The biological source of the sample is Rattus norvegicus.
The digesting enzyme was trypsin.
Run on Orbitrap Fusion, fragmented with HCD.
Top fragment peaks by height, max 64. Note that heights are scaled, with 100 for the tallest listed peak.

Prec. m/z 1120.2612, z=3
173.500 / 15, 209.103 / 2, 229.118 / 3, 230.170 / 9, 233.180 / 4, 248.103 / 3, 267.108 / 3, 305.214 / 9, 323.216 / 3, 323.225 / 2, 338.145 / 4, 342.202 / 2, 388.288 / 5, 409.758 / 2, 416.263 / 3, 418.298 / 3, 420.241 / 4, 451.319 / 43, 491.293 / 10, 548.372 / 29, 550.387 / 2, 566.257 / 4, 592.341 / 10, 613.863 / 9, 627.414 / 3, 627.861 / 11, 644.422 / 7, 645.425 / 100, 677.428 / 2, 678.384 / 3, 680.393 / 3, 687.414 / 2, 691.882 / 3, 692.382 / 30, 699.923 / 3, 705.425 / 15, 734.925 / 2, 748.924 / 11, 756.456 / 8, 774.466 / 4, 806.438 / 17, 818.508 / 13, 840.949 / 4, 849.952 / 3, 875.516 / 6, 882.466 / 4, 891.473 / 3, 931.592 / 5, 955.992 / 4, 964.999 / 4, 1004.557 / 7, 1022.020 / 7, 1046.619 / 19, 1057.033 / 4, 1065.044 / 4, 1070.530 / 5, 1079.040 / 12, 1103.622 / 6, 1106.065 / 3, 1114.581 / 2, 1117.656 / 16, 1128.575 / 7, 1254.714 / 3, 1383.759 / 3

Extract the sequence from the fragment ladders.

The 3+ precursor at m/z 1120.2612 corresponds to a neutral mass of 3357.762 Da.

Reading from the C-terminal end, the y series starts at water plus a proton (19.018):
y1 451.319: +432.301 = K(+304.21)
y2 548.372: +97.053 = P
y3 645.425: +97.053 = P
y4 774.466: +129.041 = E
y5 875.516: +101.050 = T
y6 1004.557: +129.041 = E
y7 1103.622: +99.065 = V
Going from the last y ion to the whole peptide (MH+): 2255.15 = a stretch that the mass alone does not identify

Take a proton (1.007) as the start and read the b series from the N-terminus:
b1 491.293: +490.286 = W with the terminal +304.21
b2 592.341: +101.048 = T
b3 705.425: +113.084 = L/I
b4 818.508: +113.083 = L/I
b5 931.592: +113.084 = L/I
b6 1046.619: +115.027 = D
b7 1117.656: +71.037 = A
b8 1254.714: +137.058 = H
b9 1383.759: +129.045 = E

Given the precursor mass, the b ion at 1383.759 and the y ion at 1103.622 break bonds that are 872.40 apart: a stretch that the mass alone does not identify

What the steps support is (+304.21)-WTLLLDAHE<gap 872.40>VETEPPK(+304.21); they leave the rest open. Mass does not tell L from I, so L stands for either.

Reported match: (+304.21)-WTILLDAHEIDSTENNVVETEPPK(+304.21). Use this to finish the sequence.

IDSTENNV accounts for the 872.40 gap (calc. 872.388).
The peptide's calculated mass is 3357.759 Da.

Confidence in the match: almost certain, 99%
Identified fragments: 451.319 y1; 548.372 y2; 645.425 y3; 323.216 y3 2+; 774.466 y4; 875.516 y5; 1004.557 y6; 1103.622 y7; 491.293 b1; 592.341 b2; 705.425 b3; 818.508 b4; 931.592 b5; 1046.619 b6; 1117.656 b7; 1254.714 b8; 627.861 b8 2+; 1383.759 b9; 692.382 b9 2+; 748.924 b10 2+; 806.438 b11 2+; 849.952 b12 2+; 964.999 b14 2+; 1022.020 b15 2+; 1079.040 b16 2+; 1128.575 b17 2+; 627.414 y3-H2O; 756.456 y4-H2O; 687.414 b3-H2O; 840.949 b12-H2O 2+; 891.473 b13-H2O 2+; 955.992 b14-H2O 2+; 1070.530 b16-NH3 2+; 677.428 a3; 1114.581 parent-NH3 3+; 209.103 int AH; 229.118 int LD; 267.108 int HE; 338.145 int AHE; 342.202 int LLD; 305.214 tag ion